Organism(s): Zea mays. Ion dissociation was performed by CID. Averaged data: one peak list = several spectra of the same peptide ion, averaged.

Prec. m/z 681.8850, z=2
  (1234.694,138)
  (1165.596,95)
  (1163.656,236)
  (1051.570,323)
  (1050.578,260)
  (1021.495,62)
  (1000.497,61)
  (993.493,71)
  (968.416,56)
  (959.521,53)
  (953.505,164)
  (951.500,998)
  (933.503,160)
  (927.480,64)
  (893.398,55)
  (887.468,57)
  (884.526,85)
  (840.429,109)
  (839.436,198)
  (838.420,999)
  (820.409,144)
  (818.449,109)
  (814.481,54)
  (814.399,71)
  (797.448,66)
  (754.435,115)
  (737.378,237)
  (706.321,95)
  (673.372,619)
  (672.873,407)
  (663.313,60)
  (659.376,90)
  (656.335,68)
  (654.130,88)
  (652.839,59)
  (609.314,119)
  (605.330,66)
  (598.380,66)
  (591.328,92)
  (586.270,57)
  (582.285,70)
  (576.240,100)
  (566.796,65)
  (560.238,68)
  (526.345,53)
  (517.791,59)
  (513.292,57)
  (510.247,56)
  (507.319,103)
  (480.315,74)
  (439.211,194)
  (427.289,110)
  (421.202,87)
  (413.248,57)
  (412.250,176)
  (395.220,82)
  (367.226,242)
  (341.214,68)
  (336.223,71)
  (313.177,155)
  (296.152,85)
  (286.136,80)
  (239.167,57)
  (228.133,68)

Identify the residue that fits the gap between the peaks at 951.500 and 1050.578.
Taking the difference yields 99.078, in agreement with valine (V), residue mass 99.068.

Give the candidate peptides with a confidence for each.
QALVLTQVAEYK [0.99]

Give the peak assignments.
y7 838.420
y8 951.500
precursor-NH3++ 673.372
precursor-H2O++ 672.873
y9 13C 1051.570
y9 1050.578
y6 737.378
y10 1163.656
y7 13C 839.436
y3 439.211
b4 412.250
y8-H2O 933.503
b3 313.177
y7-H2O 820.409
y11 1234.694
y5 609.314
b7 754.435
internal LVLT 427.289
y7 13C2 840.429
b5-H2O 507.319
y3-H2O 421.202
b3-NH3 296.152
b4-NH3 395.220
internal QV 228.133
b4 13C 413.248
y4 510.247